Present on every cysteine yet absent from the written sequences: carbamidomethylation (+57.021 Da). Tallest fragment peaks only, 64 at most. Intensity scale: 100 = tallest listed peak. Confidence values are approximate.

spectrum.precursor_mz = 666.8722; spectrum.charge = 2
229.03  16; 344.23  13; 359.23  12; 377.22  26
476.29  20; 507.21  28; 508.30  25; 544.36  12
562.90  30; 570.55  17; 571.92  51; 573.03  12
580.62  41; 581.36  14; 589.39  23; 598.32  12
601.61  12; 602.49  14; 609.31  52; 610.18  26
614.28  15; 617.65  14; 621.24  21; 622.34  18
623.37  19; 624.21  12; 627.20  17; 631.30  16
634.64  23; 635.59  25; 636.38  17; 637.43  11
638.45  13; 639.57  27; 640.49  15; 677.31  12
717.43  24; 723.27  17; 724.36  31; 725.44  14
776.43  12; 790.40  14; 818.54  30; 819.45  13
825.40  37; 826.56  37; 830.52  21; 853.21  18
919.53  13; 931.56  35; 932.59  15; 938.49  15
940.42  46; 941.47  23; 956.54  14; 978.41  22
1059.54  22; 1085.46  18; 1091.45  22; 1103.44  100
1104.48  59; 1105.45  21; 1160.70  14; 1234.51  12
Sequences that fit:
* TATGATLQLVETK	99%
Mods: none; Mass error: +0.2 ppm; Intensity explained: 19%; Bonds covered: 9 of 12; Protein: RESC1/2 CYTH-like domain-containing protein (TCDM_07183, V5BAI0); Location: 403-415; Neutral mass: 1331.730 Da; Order not shown by the fragments: T1-A2, G4-A5, T12-K13
Peaks accounted for:
931.56	y8
377.22	y3
717.43	y6
589.39	y5
1059.54	y10
830.52	y7
476.29	y4
1085.46	b11
932.59	y8 M+1
938.49	b10-H2O
1160.70	y11
956.54	b10
359.23	y3-H2O or y6^2
598.32	b7-H2O

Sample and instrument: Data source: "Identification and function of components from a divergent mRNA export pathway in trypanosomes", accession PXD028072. Material from Trypanosoma cruzi Dm28c was analysed. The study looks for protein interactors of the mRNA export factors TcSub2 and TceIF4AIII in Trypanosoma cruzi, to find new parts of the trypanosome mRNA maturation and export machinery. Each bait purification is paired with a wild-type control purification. Sample details: strain: Dm28c; genotype: wild type. Proteolysis was carried out with trypsin. MS used: LTQ Orbitrap XL ETD. Fragment m/z values are accurate only to about 0.5.